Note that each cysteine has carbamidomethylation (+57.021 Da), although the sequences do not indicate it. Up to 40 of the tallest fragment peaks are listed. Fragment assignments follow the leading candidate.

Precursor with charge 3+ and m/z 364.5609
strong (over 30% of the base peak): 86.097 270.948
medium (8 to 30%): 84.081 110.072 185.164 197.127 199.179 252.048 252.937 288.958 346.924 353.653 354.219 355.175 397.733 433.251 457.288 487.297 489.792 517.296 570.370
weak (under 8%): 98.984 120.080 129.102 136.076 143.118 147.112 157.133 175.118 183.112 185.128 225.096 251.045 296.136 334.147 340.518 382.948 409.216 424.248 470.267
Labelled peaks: 84.081 = K-NH3 immonium, 86.097 = L/I immonium, 110.072 = H immonium, 129.102 = y1-H2O, 147.112 = y1, 157.133 = int(LA-CO), 185.128 = int(LA), 199.179 = a2, 225.096 = int(SH), 296.136 = int(ASH), 354.219 = y6(2+), 397.733 = y7(2+), 409.216 = int(LASH), 424.248 = y8-H2O(2+), 433.251 = y8(2+), 457.288 = y4, 489.792 = y9(2+), 570.370 = y5
Likeliest peptide: LLASHLGRPK (0.99)
Modifications: none
Calculated monoisotopic mass: 1090.6611 Da
Precursor mass error: -0.2 ppm
Matched intensity: 56%
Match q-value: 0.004
Source protein: Phosphoglycerate kinase (pgk, A0ABM5M189)
Position in protein: 55-64
Organism: Bacillus atrophaeus
Neutral mass: 1090.661 Da
Order not shown by the fragments: G7-P9

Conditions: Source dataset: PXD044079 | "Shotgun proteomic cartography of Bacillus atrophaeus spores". Derived from Bacillus atrophaeus ATCC 9372. The sample: strain: ATCC 9372; material: spores; extract: SDS-PAGE single band, trypsin digest. Digest: trypsin. Instrument for these spectra: Q Exactive HF.